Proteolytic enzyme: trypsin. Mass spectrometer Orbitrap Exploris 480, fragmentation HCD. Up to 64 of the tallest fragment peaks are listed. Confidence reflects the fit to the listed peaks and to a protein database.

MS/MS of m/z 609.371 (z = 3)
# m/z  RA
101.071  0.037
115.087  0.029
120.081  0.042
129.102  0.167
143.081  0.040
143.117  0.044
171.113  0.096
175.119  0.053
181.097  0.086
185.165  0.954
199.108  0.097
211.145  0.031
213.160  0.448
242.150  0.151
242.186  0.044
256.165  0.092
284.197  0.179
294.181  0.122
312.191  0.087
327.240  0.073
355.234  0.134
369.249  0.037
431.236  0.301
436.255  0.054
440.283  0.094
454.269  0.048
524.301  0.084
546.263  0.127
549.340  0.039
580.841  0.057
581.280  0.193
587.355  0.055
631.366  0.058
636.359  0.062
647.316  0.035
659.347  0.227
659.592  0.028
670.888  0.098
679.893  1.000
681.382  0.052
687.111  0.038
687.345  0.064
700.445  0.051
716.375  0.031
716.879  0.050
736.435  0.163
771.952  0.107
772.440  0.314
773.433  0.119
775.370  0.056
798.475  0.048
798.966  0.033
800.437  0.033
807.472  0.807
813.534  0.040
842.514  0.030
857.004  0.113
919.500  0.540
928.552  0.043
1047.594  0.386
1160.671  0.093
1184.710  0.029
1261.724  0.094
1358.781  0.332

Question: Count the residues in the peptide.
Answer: Peptide length = 17 residues.

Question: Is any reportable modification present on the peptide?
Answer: None to report.

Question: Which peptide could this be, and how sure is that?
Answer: IVAALPTIKFLLDQGAR (firm)

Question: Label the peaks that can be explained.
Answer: 175.119 = y1; 431.236 = y4; 546.263 = y5; 659.347 = y6; 919.500 = y8; 1047.594 = y9; 524.301 = y9^2; 1160.671 = y10; 580.841 = y10^2; 1261.724 = y11; 631.366 = y11^2; 1358.781 = y12; 679.893 = y12^2; 736.435 = y13^2; 771.952 = y14^2; 807.472 = y15^2; 857.004 = y16^2; 213.160 = b2; 284.197 = b3; 355.234 = b4; 670.888 = y12-18^2; 798.966 = y15-17^2; 185.165 = a2; 327.240 = a4; 115.087 = internal-AA-28; 143.081 = internal-AA; 143.117 = internal-VA-28; 171.113 = internal-VA; 181.097 = internal-PT-18; 199.108 = internal-PT; 211.145 = internal-LP; 242.150 = internal-VAA; 242.186 = internal-IK; 256.165 = internal-AAL; 294.181 = internal-LPT-18; 312.191 = internal-LPT; 440.283 = internal-PTIK; 587.355 = internal-PTIKF; 101.071 = imm. Q; 120.081 = imm. F